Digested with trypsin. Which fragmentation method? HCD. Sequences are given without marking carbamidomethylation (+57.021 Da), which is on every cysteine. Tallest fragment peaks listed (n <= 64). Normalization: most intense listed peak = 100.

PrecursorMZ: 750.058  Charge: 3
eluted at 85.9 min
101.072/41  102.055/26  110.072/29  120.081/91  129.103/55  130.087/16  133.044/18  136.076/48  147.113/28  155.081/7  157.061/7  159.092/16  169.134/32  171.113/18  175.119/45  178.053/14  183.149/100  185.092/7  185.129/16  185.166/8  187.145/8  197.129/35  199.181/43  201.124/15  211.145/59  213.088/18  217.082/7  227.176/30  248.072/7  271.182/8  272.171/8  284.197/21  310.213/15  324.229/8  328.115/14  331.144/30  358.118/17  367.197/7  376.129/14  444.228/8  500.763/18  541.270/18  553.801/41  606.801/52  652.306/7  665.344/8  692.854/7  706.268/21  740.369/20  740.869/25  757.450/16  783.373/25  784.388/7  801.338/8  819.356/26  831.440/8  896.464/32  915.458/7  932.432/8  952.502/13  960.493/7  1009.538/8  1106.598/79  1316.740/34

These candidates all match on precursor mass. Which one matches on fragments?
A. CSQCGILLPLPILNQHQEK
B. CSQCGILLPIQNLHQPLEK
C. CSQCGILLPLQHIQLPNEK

A, that is, CSQCGILLPLPILNQHQEK.

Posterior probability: 0.99
Fragment assignments: Imm-Q (101.072), Imm-E (102.055), Imm-H (110.072), y1-H2O+ (129.103), y1-NH3+ (130.087), a1+ (133.044), y1+ (147.113), b2+ (248.072), int(GIL) (284.197), int(LLP) (324.229), int(CGI) (331.144), b3-H2O+ (358.118), b3+ (376.129), int(CGIL) (444.228), y4+ (541.270), y9++ (553.801), y5-NH3+ (652.306), b6+ (706.268), y6+ (783.373), b7-H2O+ (801.338), b7+ (819.356), y7+ (896.464), b8+ (932.432), y8+ (1009.538), y9+ (1106.598), y11+ (1316.740)